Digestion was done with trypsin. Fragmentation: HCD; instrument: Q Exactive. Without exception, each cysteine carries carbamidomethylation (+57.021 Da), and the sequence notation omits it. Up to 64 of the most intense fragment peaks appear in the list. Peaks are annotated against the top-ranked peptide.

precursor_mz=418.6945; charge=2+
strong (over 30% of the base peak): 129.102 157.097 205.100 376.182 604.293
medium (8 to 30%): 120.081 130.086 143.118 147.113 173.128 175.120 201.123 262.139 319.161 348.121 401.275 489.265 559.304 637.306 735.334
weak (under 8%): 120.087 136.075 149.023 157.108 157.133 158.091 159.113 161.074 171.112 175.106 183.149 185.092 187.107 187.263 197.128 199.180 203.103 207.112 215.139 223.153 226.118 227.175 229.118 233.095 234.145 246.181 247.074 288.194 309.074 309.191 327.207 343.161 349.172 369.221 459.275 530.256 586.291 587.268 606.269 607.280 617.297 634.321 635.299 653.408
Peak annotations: 604.293 is y6; 205.100 is a2; 376.182 is y4; 129.102 is y1-18; 489.265 is y5; 147.113 is y1; 201.123 is int(DI-28); 130.086 is y1-17; 262.139 is y2; 735.334 is y7; 319.161 is y3; 348.121 is b3; 143.118 is int(IG-28); 233.095 is b2; 343.161 is int(DIGG); 229.118 is int(DI); 587.268 is y6-17; 247.074 is int(MD); 171.112 is int(IG)
Suggested sequence: TMDIGGDK
Reliability: 99%
Mods: none; Molecular formula: C33H57N9O14S; Theoretical neutral mass: 835.3746 Da; Mass error: -0.1 ppm; Explained intensity: 55%; Backbone bonds with an ion: 7 of 7; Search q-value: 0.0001